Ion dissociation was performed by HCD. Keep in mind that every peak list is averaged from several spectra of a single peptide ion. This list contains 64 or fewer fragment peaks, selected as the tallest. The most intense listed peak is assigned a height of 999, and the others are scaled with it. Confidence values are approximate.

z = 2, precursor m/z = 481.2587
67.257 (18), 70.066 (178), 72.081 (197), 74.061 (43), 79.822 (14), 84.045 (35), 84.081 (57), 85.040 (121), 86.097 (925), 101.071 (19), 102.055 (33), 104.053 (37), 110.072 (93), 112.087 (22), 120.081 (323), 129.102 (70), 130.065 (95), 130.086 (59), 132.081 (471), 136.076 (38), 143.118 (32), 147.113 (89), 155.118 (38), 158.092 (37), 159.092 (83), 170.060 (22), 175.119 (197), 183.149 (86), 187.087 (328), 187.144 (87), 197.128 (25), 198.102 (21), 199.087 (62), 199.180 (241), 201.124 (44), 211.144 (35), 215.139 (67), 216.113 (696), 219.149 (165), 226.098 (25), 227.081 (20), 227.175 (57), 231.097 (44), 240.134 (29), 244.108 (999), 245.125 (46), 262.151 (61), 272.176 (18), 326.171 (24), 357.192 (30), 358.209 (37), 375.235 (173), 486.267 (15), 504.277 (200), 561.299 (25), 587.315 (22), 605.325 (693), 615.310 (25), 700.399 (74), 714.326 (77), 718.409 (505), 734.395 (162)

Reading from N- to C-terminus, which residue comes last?
Arginine [R].

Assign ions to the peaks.
74.061 is imm(T); 84.045 is imm(E-H2O); 86.097 is imm(L/I); 102.055 is imm(E); 112.087 is imm(R-NH3); 158.092 is y(1)-NH3; 159.092 is imm(W); 175.119 is y(1); 187.144 is LT-CO internal; 197.128 is LT-H2O internal; 201.124 is LS internal; 215.139 is LT internal; 216.113 is a(2); 226.098 is b(2)-H2O; 231.097 is TE internal; 244.108 is b(2); 245.125 is y(2)-NH3; 262.151 is y(2); 357.192 is b(3); 358.209 is y(3)-NH3; 375.235 is y(3); 486.267 is y(4)-H2O; 504.277 is y(4); 587.315 is y(5)-H2O; 605.325 is y(5); 700.399 is y(6)-H2O; 718.409 is y(6)

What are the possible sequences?
GWLTELSR [high, 99%]